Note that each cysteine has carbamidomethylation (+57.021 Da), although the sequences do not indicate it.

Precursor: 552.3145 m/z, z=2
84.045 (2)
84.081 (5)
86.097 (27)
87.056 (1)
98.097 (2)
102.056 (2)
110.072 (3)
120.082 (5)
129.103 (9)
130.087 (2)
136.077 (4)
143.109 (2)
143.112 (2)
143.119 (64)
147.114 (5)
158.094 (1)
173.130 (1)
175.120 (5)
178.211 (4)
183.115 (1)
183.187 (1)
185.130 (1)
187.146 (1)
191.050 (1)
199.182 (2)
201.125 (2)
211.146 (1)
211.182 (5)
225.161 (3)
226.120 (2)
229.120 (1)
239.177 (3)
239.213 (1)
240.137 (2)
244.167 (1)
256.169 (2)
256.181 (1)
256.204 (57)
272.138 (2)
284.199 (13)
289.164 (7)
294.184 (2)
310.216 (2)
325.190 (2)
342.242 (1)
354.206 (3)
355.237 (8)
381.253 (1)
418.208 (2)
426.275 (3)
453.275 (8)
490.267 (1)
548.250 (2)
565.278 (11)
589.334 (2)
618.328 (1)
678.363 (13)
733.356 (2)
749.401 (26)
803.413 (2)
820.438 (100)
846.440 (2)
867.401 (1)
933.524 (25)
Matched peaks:
147.114,y1
820.438,y6
933.524,y7
284.199,b2
256.169,b4++
129.103,y1-H2O
130.087,y1-NH3
803.413,y6-NH3
143.119,a1
256.204,a2
84.081,Imm-K-NH3
86.097,Imm-L/I
87.056,Imm-N
Sequence: (ac)-KILNWM(ox)LK 70%; alternatively (ac)-KILNW(ox)MLK 5%
Same sequence; the site is what is uncertain.
Precursor neutral mass: 1102.614 Da

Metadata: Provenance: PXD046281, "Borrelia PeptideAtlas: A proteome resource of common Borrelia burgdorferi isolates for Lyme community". The sample comes from Borreliella burgdorferi. Sample conditions: run type: fraction series; strain: B31-5A4; extract: total proteome, high pH reversed-phase fractionation; fraction: fraction 9.